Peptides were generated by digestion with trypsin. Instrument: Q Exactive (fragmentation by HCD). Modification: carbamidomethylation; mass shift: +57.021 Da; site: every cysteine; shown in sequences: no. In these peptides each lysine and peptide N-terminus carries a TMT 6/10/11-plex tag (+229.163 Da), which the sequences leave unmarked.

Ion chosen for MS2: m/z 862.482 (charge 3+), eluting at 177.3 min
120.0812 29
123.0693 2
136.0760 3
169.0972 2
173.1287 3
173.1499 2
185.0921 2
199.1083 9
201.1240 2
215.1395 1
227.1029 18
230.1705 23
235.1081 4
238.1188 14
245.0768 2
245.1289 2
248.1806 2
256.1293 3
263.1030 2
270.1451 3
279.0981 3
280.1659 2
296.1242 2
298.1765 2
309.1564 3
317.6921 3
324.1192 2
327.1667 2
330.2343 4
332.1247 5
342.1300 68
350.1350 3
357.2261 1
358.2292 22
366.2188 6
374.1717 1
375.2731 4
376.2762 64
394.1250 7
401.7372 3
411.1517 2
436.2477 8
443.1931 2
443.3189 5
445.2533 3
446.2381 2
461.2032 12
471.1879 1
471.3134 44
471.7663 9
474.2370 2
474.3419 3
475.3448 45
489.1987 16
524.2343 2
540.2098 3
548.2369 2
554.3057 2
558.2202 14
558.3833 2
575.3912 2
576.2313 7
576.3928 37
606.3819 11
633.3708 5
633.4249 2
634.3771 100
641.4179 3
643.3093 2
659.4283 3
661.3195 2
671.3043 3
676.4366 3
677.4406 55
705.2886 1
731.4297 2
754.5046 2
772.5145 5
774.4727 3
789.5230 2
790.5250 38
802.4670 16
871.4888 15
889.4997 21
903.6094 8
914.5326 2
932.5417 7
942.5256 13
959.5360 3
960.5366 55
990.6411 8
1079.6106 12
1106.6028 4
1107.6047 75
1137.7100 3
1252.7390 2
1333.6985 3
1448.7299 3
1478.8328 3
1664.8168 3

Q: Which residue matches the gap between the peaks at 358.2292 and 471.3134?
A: That is a gap of 113.0842, so it matches leucine or isoleucine (L/I) (residue mass 113.0841).

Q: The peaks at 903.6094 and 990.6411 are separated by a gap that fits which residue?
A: Observed difference: 87.0317. Matching residue: serine (S). Residue mass: 87.0320.

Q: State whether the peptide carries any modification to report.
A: No, there is none to report.

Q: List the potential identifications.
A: QLYPASAFPEDFSILTTVK
How sure: high
Not ruled out: none close

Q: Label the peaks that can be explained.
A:
- b3, 634.3771
- b8, 1107.6047
- internal PED, 342.1300
- y1, 376.2762
- b7, 960.5366
- y4, 677.4406
- y2, 475.3448
- b2, 471.3134
- y5, 790.5250
- y3, 576.3928
- imm(F), 120.0812
- tag ion, 230.1705
- b1, 358.2292
- b6, 889.4997
- internal PE, 227.1029
- internal FPED, 489.1987
- b5, 802.4670
- b6-H2O, 871.4888
- internal PAS-H2O, 238.1188
- b7-H2O, 942.5256
- a8, 1079.6106
- a3, 606.3819
- internal PE-CO, 199.1083
- y6, 903.6094
- y7, 990.6411
- internal PEDFS, 576.2313
- a7, 932.5417
- internal DFS-H2O, 332.1247
- y5-H2O, 772.5145
- a2, 443.3189
- a1, 330.2343
- internal FS, 235.1081
- b13-H2O, 1664.8168
- internal DFS, 350.1350
- internal PAS, 256.1293
- imm(Y), 136.0760
- a5, 774.4727
- internal SI-CO, 173.1287
- y4-H2O, 659.4283
- y11, 1478.8328
- b11, 1448.7299
- y8, 1137.7100
- b10, 1333.6985
- internal PASA, 327.1667
- b4, 731.4297
- internal SI, 201.1240
- internal PED-H2O, 324.1192
- internal FP, 245.1289
- internal PASAF, 474.2370
- y9, 1252.7390
- internal DF, 263.1030
- y3-H2O, 558.3833
- internal ED, 245.0768
- internal PA, 169.0972
- internal FPE, 374.1717
- internal LT, 215.1395

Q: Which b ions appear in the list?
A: b1, b2, b3, b4, b5, b6, b7, b8, b10 and b11.

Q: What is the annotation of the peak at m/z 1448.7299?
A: It is b11 at m/z 1448.7299: the first 11 residues (QLYPASAFPED), charge 1+.